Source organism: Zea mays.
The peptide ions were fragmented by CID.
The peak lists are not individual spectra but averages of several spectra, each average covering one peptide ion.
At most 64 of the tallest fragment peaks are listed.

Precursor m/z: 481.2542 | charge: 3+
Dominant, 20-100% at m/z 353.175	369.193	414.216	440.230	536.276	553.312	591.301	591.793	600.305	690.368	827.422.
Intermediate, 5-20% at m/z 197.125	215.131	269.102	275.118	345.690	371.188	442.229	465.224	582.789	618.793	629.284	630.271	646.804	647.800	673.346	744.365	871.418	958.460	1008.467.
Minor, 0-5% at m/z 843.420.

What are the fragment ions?
y3 at 369.193; y4 at 440.230; y5 at 553.312; y6 at 690.368; y6^2+ at 345.690; y7 at 827.422; y7^2+ at 414.216; y8 at 958.460; y9^2+ at 536.276; y10^2+ at 600.305; b3 at 371.188; y6-17 at 673.346; y10-17^2+ at 591.793; b3-18 at 353.175; b7-18 at 871.418; internal MH at 269.102; internal HH at 275.118

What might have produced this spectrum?
* EIQIMHHLAGHR (0.99)

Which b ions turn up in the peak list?
b3.

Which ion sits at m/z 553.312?
For m/z 553.312, the assignment is y5: the last 5 residues (LAGHR), charge 1+.

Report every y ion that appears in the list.
y3, y4, y5, y6, y7, y8, y9 and y10.